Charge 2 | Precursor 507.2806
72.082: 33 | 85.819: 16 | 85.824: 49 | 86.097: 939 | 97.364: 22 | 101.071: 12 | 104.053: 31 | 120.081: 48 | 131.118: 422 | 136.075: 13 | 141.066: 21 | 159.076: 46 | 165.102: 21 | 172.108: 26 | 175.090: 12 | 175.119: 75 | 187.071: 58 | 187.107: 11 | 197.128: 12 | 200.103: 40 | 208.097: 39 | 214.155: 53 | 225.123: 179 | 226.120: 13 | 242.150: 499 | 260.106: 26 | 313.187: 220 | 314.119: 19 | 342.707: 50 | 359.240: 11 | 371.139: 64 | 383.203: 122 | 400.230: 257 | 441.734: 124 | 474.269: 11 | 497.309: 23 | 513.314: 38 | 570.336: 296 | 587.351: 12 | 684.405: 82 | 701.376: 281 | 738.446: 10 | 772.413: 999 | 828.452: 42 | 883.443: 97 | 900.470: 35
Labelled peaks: 175.119: y1, 400.230: y4, 513.314: y5, 570.336: y6, 701.376: y7, 772.413: y8, 900.470: y9, 242.150: b2, 313.187: b3, 383.203: y4-NH3, 883.443: y9-NH3, 225.123: b2-NH3, 214.155: a2, 172.108: internal QA-CO, 200.103: internal QA, 226.120: internal PGA, 260.106: internal AMG, 86.097: imm L/I, 101.071: imm Q, 104.053: imm M
Sequences that fit:
#1 LQAMGLPGAR (prob. 99%)
Modifications: none; Monoisotopic mass: 1012.5488 Da; Precursor mass error: -2.1 ppm; Explained intensity: 77%; Bond coverage: 7 of 9; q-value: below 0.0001; Source protein: SufBD protein (Pden_3967, A1B939); Location: 51-60; Observed mass: 1012.547 Da; Order taken from the database: P7-A9
Further peaks fit a co-eluting peptide: GEGSPLDAIR (2+, m/z 507.76): 187.071: b2, 359.240: y3, 474.269: y4, 587.351: y5, 684.405: y6, 828.452: y8

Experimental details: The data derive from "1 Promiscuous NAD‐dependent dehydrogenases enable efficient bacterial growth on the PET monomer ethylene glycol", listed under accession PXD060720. Species: Paracoccus denitrificans SD1. The sample: material: cells. Digest: trypsin. The measurements used Orbitrap Exploris 480 as the mass spectrometer and HCD for fragmentation.